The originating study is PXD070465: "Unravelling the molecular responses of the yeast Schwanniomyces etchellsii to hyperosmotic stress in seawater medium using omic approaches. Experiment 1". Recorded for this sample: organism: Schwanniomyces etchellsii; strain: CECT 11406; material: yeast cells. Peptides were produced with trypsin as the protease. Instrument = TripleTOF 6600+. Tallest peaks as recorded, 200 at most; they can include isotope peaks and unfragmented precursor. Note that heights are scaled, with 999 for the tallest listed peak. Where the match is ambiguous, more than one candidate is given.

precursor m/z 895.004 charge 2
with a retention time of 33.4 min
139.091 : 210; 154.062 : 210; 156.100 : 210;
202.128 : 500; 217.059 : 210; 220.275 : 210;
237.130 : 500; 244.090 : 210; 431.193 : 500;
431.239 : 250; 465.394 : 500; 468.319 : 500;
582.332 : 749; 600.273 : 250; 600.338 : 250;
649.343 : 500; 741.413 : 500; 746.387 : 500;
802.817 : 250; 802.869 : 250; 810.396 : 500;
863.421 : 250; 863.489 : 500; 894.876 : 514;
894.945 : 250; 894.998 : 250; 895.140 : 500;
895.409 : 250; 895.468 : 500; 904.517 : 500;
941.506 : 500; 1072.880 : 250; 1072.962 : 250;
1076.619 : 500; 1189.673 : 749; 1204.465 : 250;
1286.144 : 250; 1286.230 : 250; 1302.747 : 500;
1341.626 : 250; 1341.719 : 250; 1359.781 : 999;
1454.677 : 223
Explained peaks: y6 649.343, y8 +TL 863.489, y11 +LVN 1189.673, y12 +I 1302.747, y13 +G 1359.781, b7 600.338, b7-H2O 582.332, prec²⁺ 894.998
Interpretation: SAGTIGILVNTLSLSNTK, high, 90%
Modifications: none | Bond coverage: 5 of 17 | Observed mass: 1787.993 Da | Order not fixed by the main ion series: S1-I5, L8-N10, T11-L12, S13-K18